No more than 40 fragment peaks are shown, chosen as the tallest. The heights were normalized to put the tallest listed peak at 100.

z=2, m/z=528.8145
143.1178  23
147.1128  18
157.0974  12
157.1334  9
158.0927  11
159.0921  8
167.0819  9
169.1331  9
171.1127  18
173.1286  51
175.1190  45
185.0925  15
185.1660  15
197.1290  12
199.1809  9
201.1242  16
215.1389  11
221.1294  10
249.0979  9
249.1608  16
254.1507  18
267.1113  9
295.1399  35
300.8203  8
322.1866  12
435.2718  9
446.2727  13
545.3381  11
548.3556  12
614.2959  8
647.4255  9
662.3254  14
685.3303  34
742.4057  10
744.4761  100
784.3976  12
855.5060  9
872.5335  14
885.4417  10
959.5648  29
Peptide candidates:
1. PSQPVLLFR 0.99
Calculated mass: 1055.6128 Da; Backbone bonds with an ion: 8 of 8; Precursor neutral mass: 1055.614 Da
Explained peaks:
* 175.12 = y1
* 322.19 = y2
* 435.27 = y3
* 548.36 = y4
* 647.43 = y5
* 744.48 = y6
* 872.53 = y7
* 959.56 = y8
* 185.09 = b2
* 158.09 = y1-NH3
* 855.51 = y7-NH3
* 167.08 = b2-H2O
* 295.14 = b3-H2O
* 157.10 = a2
* 169.13 = internal-PV-CO
* 197.13 = internal-PV

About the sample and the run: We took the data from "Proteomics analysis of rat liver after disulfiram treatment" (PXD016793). The sample was obtained from Rattus norvegicus. The sample: strain: Sprague-Dawley; material: liver; treatment: disulfiram; dose: 100 mg/kg body weight; medium: standard diet; time: 12 weeks. enzyme=trypsin. Peptides were fragmented with HCD and the spectra were recorded on Q Exactive.